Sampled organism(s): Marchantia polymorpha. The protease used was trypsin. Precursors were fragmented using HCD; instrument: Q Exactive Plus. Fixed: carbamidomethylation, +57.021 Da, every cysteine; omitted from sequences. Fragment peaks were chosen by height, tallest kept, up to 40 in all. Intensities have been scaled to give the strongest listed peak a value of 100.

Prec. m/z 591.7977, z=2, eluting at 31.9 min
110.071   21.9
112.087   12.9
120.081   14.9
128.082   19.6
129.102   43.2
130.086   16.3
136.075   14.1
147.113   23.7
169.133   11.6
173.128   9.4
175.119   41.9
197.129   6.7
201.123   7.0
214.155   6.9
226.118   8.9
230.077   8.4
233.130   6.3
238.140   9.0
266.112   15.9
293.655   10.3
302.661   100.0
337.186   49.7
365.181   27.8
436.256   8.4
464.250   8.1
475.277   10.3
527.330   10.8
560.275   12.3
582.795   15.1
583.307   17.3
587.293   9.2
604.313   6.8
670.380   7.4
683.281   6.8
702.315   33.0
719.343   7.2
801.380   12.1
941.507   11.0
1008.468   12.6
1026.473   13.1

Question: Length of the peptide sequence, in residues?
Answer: Its length is 11 residues.

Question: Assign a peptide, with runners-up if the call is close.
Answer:
1) (-17.03)-QGPVVDESGRR - 99%

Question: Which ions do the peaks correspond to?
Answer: 302.661 -> y5 2+; 337.186 -> a4; 175.119 -> y1; 702.315 -> y6-NH3; 365.181 -> b4; 266.112 -> b3; 582.795 -> p-H2O 2+; 112.087 -> imm(R-NH3); 1008.468 -> b10; 801.380 -> y7-NH3; 169.133 -> internal PV-CO; 293.655 -> y5-H2O 2+; 475.277 -> y4; 587.293 -> y5-NH3; 436.256 -> a5; 464.250 -> b5; 719.343 -> y6; 604.313 -> y5; 197.129 -> internal PV

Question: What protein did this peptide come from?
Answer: Inositol polyphosphate multikinase (AXG93_2782s1220, A0A176WQY0), residues 71 to 81; number of other genes with the same peptide: 1.